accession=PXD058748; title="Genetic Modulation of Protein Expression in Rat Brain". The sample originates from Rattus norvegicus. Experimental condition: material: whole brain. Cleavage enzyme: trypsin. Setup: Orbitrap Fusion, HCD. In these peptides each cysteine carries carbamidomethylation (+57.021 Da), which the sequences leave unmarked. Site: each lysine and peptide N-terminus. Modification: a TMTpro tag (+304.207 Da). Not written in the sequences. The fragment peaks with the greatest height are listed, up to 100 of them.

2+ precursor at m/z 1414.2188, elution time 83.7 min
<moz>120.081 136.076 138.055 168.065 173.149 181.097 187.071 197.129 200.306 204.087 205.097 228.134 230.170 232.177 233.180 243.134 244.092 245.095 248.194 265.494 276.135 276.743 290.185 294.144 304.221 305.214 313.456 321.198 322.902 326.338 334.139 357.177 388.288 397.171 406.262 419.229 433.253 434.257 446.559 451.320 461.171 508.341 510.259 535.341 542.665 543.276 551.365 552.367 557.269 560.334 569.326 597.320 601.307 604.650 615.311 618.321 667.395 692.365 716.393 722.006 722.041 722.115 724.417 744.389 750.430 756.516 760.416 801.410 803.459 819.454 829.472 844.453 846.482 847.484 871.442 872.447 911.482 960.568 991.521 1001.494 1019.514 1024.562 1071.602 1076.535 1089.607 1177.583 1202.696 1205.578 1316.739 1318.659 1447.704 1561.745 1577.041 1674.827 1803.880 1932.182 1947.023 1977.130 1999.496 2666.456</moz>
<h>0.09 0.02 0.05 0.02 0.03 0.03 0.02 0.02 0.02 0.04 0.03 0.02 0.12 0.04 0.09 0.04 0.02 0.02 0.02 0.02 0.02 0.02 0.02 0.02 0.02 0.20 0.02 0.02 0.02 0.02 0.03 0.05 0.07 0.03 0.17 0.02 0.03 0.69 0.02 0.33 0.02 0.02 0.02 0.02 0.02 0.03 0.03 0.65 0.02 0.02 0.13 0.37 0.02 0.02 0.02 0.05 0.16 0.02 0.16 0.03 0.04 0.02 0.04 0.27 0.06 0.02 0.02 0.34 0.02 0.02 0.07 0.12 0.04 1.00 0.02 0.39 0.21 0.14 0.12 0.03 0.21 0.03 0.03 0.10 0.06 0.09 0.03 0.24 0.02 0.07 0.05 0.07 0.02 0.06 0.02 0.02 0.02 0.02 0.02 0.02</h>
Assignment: EYFGAFGEIENIELPM[Oxidation]DTK
Reliability: 0.99
Not ruled out: none
Modified residues: oxidation on M16
Monoisotopic mass: 2826.4283 Da
Precursor mass error: -1.9 ppm
Backbone bonds with an ion: 17 of 18
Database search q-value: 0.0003
Protein match: Heterogeneous nuclear ribonucleoprotein D-like (Hnrnpdl, Q3SWU3)
Protein positions: 154-172
Organism: Rattus norvegicus
Measured neutral mass: 2826.423 Da
Residues whose order the peaks leave open: P15-M16
Assignments: 120.081 imm F, 136.076 imm Y, 187.071 GE internal, 205.097 FG internal, 228.134 NI internal, 243.134 EI internal, 244.092 EN internal, 245.095 PM[Oxidation] internal, 276.135 FGA internal, 305.214 intact tag, 334.139 FGE internal, 357.177 IEN internal, 406.262 a1, 434.257 b1, 451.320 y1, 461.171 PM[Oxidation]DT internal, 535.341 y2-NH3, 552.367 y2, 569.326 a2, 597.320 b2, 667.395 y3, 716.393 a3, 744.389 b3, 750.430 y4-CH4SO, 801.410 b4, 844.453 a5, 847.484 y5-CH4SO, 872.447 b5, 911.482 y5, 960.568 y6-CH4SO, 991.521 a6, 1019.514 b6, 1024.562 y6, 1076.535 b7, 1089.607 y7-CH4SO, 1177.583 a8, 1202.696 y8-CH4SO, 1205.578 b8, 1316.739 y9-CH4SO, 1318.659 b9, 1447.704 b10, 1561.745 b11, 1674.827 b12, 1803.880 b13